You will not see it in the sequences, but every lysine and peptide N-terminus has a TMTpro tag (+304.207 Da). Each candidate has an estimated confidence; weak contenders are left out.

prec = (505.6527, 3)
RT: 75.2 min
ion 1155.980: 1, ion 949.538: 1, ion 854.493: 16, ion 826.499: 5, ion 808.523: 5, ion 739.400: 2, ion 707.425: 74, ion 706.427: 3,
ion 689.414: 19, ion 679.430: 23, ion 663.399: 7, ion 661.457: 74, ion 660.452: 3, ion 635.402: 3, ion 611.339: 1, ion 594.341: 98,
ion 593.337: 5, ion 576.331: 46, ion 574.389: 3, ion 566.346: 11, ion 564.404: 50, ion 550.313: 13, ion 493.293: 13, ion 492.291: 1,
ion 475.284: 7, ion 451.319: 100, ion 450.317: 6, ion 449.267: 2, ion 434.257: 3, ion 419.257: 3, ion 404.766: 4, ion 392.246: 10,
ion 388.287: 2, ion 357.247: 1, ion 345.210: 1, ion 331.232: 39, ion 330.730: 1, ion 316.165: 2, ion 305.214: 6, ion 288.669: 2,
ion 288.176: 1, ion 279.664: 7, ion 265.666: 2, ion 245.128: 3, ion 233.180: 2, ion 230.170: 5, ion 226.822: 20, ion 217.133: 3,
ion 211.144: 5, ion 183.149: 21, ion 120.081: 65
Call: STTIFPIK 99%
Elemental formula: C59[13C]14H121N11[15N]4O18
Theoretical neutral mass: 1513.9365 Da
Explained intensity: 87%
Bond coverage: 7 of 7
Protein: Succinylglutamic semialdehyde dehydrogenase (astD, Q6MRF6)
Protein positions: 2-9
Organism: Bdellovibrio bacteriovorus
Measured neutral mass: 1513.936 Da
Residues the ladder does not order: none
What each peak is: y1 +K = 451.319, y2 +I = 564.404, y3 +P = 661.457, y3^2 = 331.232, y4 +F = 808.523, y4^2 = 404.766, b1 +S = 392.246, b2 +T = 493.293, b3 +T = 594.341, b4 +I = 707.425, b5 +F = 854.493, b2-18 = 475.284, b3-18 = 576.331, b4-18 = 689.414, a3 = 566.346, a4 = 679.430, a5 = 826.499, int PI-28 = 183.149, int PI = 211.144, int FP-28 = 217.133, int FP = 245.128, F immonium = 120.081, whole tag = 305.214

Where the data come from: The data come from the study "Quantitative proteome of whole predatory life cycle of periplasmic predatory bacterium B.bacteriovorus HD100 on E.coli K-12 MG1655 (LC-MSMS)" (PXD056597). The sample material stems from Bdellovibrio bacteriovorus HD100. Sample conditions: strain: HD100 and K-12 MG1655; material: cell pellet; genotype: wild type; medium: Ca/HEPES buffer. Enzyme: trypsin. The instrument used was Orbitrap Fusion Lumos.